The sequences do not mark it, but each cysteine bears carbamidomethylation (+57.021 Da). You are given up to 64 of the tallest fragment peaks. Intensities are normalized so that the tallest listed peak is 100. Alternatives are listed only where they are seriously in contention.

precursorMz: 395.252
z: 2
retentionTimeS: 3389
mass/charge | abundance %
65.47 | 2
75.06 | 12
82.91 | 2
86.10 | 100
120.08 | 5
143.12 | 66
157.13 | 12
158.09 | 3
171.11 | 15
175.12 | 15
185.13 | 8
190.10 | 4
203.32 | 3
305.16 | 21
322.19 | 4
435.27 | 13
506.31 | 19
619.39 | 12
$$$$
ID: GILAIFR (confident)
Elemental formula: C38H64N10O8
Intensity explained: 92%
Cleavages seen: 5 of 6
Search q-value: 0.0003
Source protein: Leiomodin-1 (LMOD1, P29536)
Residues the ladder does not order: G1-I2
Ions assigned: [(86.10, "imm(L/I)"), (120.08, "imm(F)"), (143.12, "a2"), (157.13, "int. LA-28"), (158.09, "y1-17"), (171.11, "b2"), (175.12, "y1"), (185.13, "int. LA"), (305.16, "y2-17"), (322.19, "y2"), (435.27, "y3"), (506.31, "y4"), (619.39, "y5")]

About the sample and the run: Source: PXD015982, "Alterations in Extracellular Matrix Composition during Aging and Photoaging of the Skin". Species: Homo sapiens. Recorded for this sample: material: skin, hip; extract: cellular fraction (NaCl/CHAPS). Peptides were produced with trypsin as the protease. Tandem mass spectra were obtained on LTQ Orbitrap Velos.